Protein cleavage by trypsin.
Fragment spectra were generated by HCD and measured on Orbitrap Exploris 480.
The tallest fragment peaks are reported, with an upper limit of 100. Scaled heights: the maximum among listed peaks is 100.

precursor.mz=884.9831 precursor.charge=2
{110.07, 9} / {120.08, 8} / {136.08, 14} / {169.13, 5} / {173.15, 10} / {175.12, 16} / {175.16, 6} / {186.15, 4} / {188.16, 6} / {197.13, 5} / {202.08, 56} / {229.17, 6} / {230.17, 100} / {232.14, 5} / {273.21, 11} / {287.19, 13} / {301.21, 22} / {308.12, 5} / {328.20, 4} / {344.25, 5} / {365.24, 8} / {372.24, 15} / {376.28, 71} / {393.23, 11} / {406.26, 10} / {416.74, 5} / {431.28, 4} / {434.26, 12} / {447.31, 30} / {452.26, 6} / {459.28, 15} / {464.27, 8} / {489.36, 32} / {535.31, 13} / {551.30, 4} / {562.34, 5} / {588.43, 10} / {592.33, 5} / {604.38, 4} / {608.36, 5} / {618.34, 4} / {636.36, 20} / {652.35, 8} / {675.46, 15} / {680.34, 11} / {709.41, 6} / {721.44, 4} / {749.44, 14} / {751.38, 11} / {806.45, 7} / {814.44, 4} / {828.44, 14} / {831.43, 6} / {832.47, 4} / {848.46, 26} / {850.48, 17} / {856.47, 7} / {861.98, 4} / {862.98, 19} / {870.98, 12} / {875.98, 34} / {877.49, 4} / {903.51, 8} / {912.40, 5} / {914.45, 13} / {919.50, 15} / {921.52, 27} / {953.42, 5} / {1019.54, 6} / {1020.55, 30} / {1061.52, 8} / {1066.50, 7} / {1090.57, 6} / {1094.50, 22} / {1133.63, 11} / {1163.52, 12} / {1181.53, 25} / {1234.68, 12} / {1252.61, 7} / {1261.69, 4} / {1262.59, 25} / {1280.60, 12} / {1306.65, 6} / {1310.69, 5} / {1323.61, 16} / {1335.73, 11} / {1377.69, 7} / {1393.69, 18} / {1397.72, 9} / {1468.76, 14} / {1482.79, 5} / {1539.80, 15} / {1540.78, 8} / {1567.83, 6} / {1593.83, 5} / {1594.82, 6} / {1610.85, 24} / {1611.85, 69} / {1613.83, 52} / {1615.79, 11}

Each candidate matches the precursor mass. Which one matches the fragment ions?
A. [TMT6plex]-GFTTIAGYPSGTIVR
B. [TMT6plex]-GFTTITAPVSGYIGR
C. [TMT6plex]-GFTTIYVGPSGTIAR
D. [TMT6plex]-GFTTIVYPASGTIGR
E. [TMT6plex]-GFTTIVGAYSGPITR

Choose B, [TMT6plex]-GFTTITAPVSGYIGR. b and y ion matches: 12 for A, 18 for B, 11 for C, 12 for D and 11 for E.

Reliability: 90%
Peaks accounted for:
imm(F): 120.08
imm(Y): 136.08
y1: 175.12
tag ion: 230.17
y2: 232.14
b1: 287.19
internal SGY: 308.12
y3-NH3: 328.20
a2: 406.26
b2: 434.26
b3: 535.31
a4: 608.36
b4-H2O: 618.34
b4: 636.36
y6: 652.35
a5: 721.44
b5: 749.44
y8-NH3: 831.43
b6-H2O: 832.47
y8: 848.46
b6: 850.48
precursor-H2O 2+: 875.98
b7-H2O: 903.51
y9: 919.50
b7: 921.52
y10: 1020.55
y11: 1133.63
y12: 1234.68
b11: 1261.69
y13: 1335.73
y14: 1482.79